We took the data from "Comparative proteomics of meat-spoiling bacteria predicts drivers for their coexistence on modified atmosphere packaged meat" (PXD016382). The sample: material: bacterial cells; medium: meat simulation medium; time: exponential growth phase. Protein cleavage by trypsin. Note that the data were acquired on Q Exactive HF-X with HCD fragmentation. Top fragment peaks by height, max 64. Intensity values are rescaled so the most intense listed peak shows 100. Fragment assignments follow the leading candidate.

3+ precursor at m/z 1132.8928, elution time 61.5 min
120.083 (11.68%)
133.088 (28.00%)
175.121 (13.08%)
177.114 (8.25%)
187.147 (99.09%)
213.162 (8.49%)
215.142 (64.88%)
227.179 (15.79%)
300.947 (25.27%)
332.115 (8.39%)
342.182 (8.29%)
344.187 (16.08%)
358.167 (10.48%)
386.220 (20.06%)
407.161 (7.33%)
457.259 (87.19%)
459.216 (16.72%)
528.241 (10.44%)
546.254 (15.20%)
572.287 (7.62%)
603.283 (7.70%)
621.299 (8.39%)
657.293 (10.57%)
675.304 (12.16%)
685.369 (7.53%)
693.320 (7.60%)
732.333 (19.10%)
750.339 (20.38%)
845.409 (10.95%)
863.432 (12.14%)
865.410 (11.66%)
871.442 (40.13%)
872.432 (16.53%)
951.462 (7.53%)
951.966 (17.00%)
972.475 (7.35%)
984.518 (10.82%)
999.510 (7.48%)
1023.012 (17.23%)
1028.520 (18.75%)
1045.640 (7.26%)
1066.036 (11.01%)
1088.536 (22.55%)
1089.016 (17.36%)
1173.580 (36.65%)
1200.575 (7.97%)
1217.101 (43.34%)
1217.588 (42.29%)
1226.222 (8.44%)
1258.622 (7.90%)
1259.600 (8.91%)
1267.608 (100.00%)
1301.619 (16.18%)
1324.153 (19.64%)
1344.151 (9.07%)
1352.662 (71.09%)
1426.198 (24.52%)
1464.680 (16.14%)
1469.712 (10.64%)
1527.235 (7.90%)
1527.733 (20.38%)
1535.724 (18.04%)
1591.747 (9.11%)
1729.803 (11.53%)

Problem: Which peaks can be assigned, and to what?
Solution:
1267.61	y23++
187.15	a2
457.26	y4
1352.66	b13
215.14	b2
1217.10	y22++
1173.58	y21++
1426.20	y26++
1088.54	y19++
750.34	b7
1527.73	y28++ iso1
386.22	y3
1324.15	y24++
732.33	b7-H2O
1028.52	y9
1535.72	y14
1023.01	y18++
459.22	b4
1301.62	y12
1464.68	y13
344.19	b3
546.25	b5
175.12	y1
675.30	b6-H2O
863.43	b8
120.08	Imm-F
865.41	y15++
1729.80	y15
845.41	b8-H2O
1469.71	y27++
358.17	internal-LED
528.24	b5-H2O
1591.75	y29++
1344.15	y25-NH3++
332.12	internal-EDS
1200.58	y11
1258.62	y23-H2O++
1527.24	y28++
572.29	y5
693.32	b6
685.37	y6
972.48	y17++
407.16	internal-DSFG

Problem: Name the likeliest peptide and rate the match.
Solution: TLEDSFGITSGLMTTIH(+57.02)AYTGDQNTLDAPNR 0.90

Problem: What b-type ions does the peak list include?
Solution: b2, b3, b4, b5, b6, b7, b8 and b13.

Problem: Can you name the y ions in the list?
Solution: y1, y3, y4, y5, y6, y9, y11, y12, y13, y14, y15, y17, y18, y19, y21, y22, y23, y24, y26, y27, y28 and y29.

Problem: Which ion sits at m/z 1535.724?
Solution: That peak, m/z 1535.724, is y14: the last 14 residues (AYTGDQNTLDAPNR), charge 1+.

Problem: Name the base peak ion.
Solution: m/z: 1267.608 | Ion: y23++ | Description: the last 23 residues (TSGLMTTIHAYTGDQNTLDAPNR), charge 2+